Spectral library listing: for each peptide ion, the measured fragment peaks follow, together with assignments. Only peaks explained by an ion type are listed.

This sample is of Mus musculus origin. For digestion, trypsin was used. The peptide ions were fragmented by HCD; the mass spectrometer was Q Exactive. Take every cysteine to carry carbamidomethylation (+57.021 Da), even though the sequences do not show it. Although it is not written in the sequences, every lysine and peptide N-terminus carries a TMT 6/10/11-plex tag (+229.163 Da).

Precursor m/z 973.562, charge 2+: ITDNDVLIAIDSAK
230.170 999 tag ion
315.259 235 a1+
329.145 17 internal NDV
343.254 236 b1+
376.276 447 y1+
444.301 74 b2+
447.312 82 y2+
534.345 494 y3+
559.329 300 b3+
649.371 121 y4+
673.372 45 b4+
762.455 64 y5+
788.398 368 b5+
833.493 155 y6+
887.467 139 b6+
946.580 66 y7+
965.051 29 prec-NH3++
1000.549 190 b7+
1059.660 56 y8+
1113.641 63 b8+
1158.727 34 y9+
1184.668 41 b9+
1412.779 35 b11+
Conf.: 0.99